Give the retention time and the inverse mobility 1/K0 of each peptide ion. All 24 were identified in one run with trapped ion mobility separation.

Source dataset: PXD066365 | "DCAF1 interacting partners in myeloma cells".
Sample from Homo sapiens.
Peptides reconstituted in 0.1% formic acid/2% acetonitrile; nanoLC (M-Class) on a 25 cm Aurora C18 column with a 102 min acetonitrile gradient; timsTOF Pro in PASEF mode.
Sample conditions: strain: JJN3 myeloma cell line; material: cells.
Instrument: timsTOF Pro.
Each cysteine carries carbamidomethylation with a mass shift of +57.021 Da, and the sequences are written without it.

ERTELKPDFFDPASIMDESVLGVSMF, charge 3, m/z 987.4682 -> 1/K0 1.025, RT 116.2 min
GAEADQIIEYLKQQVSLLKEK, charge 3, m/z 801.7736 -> 1/K0 1.019, RT 106.9 min
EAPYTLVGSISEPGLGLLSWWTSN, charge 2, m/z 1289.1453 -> 1/K0 1.325, RT 119.0 min
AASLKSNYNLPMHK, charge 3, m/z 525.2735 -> 1/K0 0.794, RT 44.6 min
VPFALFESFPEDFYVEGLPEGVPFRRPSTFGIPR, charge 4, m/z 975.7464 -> 1/K0 1.042, RT 112.5 min
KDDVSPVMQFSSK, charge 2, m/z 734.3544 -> 1/K0 0.973, RT 54.3 min
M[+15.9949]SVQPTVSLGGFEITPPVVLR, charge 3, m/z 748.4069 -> 1/K0 1.013, RT 106.5 min
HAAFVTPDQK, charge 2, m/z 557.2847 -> 1/K0 0.846, RT 33.4 min
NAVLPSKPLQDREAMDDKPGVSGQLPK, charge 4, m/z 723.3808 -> 1/K0 0.933, RT 62.1 min
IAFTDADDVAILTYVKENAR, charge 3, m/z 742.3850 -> 1/K0 0.988, RT 100.3 min
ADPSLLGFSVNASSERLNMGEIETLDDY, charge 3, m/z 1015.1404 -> 1/K0 1.049, RT 109.6 min
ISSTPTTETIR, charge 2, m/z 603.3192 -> 1/K0 0.879, RT 41.8 min
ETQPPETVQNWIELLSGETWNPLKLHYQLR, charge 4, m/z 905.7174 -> 1/K0 1.070, RT 114.0 min
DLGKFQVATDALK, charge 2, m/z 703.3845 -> 1/K0 0.992, RT 72.6 min
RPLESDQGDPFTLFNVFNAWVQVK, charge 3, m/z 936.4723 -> 1/K0 1.002, RT 115.7 min
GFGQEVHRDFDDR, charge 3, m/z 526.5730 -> 1/K0 0.789, RT 45.0 min
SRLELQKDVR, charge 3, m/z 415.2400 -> 1/K0 0.761, RT 33.5 min
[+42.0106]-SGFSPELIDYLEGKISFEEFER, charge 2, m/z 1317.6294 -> 1/K0 1.377, RT 115.5 min
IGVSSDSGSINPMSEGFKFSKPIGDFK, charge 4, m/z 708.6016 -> 1/K0 0.904, RT 90.5 min
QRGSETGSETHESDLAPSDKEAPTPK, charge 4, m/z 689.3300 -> 1/K0 0.911, RT 37.9 min
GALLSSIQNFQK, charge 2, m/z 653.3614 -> 1/K0 0.972, RT 77.6 min
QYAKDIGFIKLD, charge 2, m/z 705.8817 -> 1/K0 0.990, RT 76.8 min
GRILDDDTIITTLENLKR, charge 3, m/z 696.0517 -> 1/K0 0.928, RT 97.0 min
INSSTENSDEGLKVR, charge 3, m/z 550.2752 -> 1/K0 0.820, RT 38.2 min